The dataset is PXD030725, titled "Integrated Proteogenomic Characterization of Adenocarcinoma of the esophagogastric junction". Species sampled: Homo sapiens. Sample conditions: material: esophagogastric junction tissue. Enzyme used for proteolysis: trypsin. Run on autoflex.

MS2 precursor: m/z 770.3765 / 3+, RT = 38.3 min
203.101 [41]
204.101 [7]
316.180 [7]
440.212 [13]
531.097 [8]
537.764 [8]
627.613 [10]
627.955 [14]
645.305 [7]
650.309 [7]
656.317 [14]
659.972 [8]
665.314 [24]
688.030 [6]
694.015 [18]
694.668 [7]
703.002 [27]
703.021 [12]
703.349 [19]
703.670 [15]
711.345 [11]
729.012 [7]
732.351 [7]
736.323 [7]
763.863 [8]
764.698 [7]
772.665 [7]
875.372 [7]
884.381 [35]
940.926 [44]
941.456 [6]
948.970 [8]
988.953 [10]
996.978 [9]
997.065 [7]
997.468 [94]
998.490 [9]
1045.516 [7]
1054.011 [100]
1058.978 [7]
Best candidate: NPDLHEDNVTEQTHHIIIPS
How sure: 90%
PTMs: none
Molecular formula: C99H153N29O35
Theoretical neutral mass: 2308.1084 Da
Error: -0.3 ppm
Intensity explained: 53%
Backbone bonds with an ion: 5 of 19
Taxon: Homo sapiens
Observed mass: 2308.108 Da
Specificity: one end was not made by the enzyme
Peaks accounted for: 203.101 -> y2+ | 316.180 -> y3+ | 440.212 -> b4+ | 764.698 -> parent-NH3+++ | 875.372 -> b15-H2O++ | 884.381 -> b15++ | 940.926 -> b16++ | 988.953 -> b17-NH3++ | 997.468 -> b17++ | 1054.011 -> b18++